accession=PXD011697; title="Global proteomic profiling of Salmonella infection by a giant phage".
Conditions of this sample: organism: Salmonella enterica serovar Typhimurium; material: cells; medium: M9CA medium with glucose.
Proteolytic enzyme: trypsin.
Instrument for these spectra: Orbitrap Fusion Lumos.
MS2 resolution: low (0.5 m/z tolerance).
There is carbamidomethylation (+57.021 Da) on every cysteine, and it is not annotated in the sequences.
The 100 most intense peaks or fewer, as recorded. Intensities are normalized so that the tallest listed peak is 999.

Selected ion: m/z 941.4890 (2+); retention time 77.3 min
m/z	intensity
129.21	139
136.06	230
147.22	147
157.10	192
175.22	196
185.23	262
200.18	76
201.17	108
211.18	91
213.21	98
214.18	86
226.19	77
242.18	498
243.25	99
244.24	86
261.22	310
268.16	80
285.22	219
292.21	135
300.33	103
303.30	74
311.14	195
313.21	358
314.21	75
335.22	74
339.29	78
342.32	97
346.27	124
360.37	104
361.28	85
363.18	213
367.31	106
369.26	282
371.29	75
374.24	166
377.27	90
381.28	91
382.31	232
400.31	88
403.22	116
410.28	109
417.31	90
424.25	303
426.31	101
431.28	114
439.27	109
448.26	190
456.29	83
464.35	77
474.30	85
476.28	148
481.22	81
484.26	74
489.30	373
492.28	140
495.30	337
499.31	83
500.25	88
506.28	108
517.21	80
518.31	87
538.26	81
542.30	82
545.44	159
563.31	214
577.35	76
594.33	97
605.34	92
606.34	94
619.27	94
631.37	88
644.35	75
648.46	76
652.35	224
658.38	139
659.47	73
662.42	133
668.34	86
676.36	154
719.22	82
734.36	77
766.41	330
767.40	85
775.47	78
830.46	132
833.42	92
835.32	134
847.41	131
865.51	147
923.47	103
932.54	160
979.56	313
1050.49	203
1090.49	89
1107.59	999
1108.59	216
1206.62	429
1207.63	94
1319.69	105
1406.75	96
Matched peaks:
147.22: y1
261.22: y2
374.24: y3
489.30: y4
652.35: y5
766.41: y6
865.51: y7
979.56: y8
1050.49: y9
1107.59: y10
1206.62: y11
1319.69: y12
1406.75: y13
185.23: b2
242.18: b3
313.21: b4
476.28: b5
563.31: b6
676.36: b7
775.47: b8
129.21: y1-18
658.38: b7-18
157.10: a2
285.22: a4
448.26: a5
648.46: a7
932.54: parent-18^2
136.06: immonium Y
659.47: b7-18 13C
767.40: y6 13C
1108.59: y10 13C
1207.63: y11 13C
Sequence: ALGAYSLVGANVNYDINK
How sure: firm, 99%
Monoisotopic mass: 1880.9632 Da
Error: +0.1 ppm
Residues whose order the peaks leave open: A1-L2